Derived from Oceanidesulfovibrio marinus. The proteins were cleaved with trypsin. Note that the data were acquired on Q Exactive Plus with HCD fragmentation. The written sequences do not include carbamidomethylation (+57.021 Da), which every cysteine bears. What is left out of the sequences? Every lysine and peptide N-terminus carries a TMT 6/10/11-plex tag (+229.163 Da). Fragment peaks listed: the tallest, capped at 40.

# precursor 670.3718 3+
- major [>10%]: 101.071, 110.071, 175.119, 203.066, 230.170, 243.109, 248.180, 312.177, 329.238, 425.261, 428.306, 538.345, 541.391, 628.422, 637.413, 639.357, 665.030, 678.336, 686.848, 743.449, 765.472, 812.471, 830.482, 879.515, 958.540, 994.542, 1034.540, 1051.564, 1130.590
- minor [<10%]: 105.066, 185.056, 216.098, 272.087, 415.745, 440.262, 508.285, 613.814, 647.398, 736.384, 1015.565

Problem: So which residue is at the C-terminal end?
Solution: Arginine (R).

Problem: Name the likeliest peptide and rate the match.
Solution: VVISDSQGDNQVIIHR (0.99)

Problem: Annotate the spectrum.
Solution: immonium Q at 101.07, immonium H at 110.07, y(1) at 175.12, SD-H2O internal at 185.06, SD internal at 203.07, SQ internal at 216.10, cleaved tag at 230.17, NQ internal at 243.11, y(2) at 312.18, b(1) at 329.24, y(3) at 425.26, b(2) at 428.31, y(7)(2+) at 440.26, y(4) at 538.35, b(3) at 541.39, b(4) at 628.42, y(5) at 637.41, b(5) at 743.45, y(6) at 765.47, b(6)-H2O at 812.47, b(6) at 830.48, y(7) at 879.52, b(7) at 958.54, y(8) at 994.54, b(8) at 1015.57, y(9)-NH3 at 1034.54, y(9) at 1051.56, b(9) at 1130.59

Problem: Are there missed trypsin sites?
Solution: Zero missed sites.

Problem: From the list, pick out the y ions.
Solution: y1, y2, y3, y4, y5, y6, y7, y8 and y9.